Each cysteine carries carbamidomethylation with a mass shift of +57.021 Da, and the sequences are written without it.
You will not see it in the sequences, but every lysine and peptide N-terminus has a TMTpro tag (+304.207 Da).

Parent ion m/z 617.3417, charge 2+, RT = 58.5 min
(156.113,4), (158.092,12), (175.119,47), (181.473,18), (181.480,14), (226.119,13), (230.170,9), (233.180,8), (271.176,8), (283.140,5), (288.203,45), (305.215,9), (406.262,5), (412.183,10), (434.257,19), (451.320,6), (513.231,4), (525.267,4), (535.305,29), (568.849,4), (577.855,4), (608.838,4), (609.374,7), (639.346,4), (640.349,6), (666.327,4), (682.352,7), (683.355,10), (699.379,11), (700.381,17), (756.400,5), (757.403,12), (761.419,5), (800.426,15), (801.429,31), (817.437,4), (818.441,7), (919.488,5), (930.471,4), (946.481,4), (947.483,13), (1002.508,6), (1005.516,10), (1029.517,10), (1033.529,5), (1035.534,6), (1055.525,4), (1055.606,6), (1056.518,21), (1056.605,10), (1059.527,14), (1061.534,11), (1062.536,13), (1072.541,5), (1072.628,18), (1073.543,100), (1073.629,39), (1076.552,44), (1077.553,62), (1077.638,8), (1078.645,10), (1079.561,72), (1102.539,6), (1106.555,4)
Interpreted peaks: 175.119 = y1, 288.203 = y2, 699.379 = y6, 800.426 = y7, 434.257 = b1, 535.305 = b2, 817.437 = b5, 946.481 = b6, 158.092 = y1-NH3, 271.176 = y2-NH3, 682.352 = y6-NH3, 406.262 = a1, 283.140 = int. PQG, 412.183 = int. PQGE, 525.267 = int. PQGEL, 305.215 = tag ion
Rank 1: ETPQGELR - 98%
Mods: only the fixed ones | Chemical formula: C46[13C]7H89N13[15N]2O18 | Calculated monoisotopic mass: 1232.6686 Da | Mass error: +0.2 ppm | Intensity explained: 25% | Cleavages seen: 5 of 7 | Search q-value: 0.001 | Observed mass: 1232.669 Da

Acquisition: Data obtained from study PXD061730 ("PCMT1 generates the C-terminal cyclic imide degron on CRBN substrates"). Species listed for the study: Homo sapiens and Mus musculus. The digesting enzyme was trypsin. Note that the data were acquired on Orbitrap Eclipse with HCD fragmentation.